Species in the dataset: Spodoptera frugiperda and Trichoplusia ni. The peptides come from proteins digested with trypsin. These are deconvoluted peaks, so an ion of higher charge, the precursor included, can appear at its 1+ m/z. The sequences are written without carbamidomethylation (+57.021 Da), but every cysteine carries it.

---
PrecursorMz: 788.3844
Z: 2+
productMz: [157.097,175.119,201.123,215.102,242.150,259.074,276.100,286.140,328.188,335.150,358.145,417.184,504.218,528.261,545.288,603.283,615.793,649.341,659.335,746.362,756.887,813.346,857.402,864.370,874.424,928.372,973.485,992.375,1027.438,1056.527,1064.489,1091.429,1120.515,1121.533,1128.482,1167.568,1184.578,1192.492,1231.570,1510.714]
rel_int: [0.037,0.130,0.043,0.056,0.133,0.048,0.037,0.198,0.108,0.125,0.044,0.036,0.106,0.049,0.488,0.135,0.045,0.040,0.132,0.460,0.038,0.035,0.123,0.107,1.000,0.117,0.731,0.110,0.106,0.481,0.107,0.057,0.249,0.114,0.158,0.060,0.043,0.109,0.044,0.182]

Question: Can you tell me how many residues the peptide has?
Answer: 13 amino acid residues.

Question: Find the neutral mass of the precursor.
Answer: Neutral mass: 1574.754 Da; formula: (m/z − 1.00728) × 2.

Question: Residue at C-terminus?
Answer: R, arginine.

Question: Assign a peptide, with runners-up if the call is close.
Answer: VDLQM(+15.99)VQSNPICR
Estimated probability: 0.99

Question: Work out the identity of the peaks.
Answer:
y1: 175.119
b2: 215.102
internal LQ: 242.150
internal QM(+15.99): 276.100
b3: 328.188
y2: 335.150
y4-17: 528.261
y4: 545.288
b5: 603.283
y10-18(2+): 615.793
y5: 659.335
y6: 746.362
y7-17: 857.402
y7: 874.424
y8: 973.485
y9-64: 1056.527
y9: 1120.515
y10-17: 1231.570

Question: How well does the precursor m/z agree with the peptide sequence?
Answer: Calc. m/z 788.3845, error -0.2 ppm.

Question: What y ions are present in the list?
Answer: y1, y2, y4, y5, y6, y7, y8 and y9.

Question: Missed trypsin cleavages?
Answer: No.